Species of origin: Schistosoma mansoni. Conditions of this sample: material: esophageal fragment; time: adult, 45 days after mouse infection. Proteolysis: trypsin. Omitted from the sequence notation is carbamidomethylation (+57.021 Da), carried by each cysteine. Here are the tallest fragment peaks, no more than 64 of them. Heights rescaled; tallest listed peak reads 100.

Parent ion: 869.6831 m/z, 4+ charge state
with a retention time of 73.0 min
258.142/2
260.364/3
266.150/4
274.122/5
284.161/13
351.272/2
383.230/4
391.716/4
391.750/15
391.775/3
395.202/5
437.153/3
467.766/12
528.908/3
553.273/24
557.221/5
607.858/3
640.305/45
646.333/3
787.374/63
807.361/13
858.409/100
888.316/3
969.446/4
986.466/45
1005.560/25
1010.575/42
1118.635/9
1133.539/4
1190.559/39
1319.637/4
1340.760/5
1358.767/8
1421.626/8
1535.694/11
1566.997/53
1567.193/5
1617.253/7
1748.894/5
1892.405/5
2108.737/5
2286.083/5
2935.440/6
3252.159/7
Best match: (pyro)-QSDKDLHQIEEDIKIPSVVQGFQAFSGTGYR
Confidence: 0.90
Other candidates: none found
PTMs: cyclisation to pyroglutamate on the N-terminus
Chemical formula: C154H235N41O51
Calculated mass: 3474.7056 Da
Bonds covered: 11 of 30
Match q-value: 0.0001
Protein match: Putative ubiquitin fusion degradaton protein (A0A3Q0KUV5)
Location: 201-231
Taxon: Schistosoma mansoni
Stretches of unproven order: Q1-D5, L6-H7, Q8-D12, I13-Q20, G27-T28, G29-R31
Assigned peaks: 395.202 y3, 553.273 y5, 640.305 y6, 787.374 y7, 858.409 y8, 986.466 y9, 1133.539 y10, 1190.559 y11, 557.221 b5, 807.361 b7, 1421.626 b12, 969.446 y9-NH3, 266.150 internal PSV-H2O, 284.161 internal PSV, 383.230 internal PSVV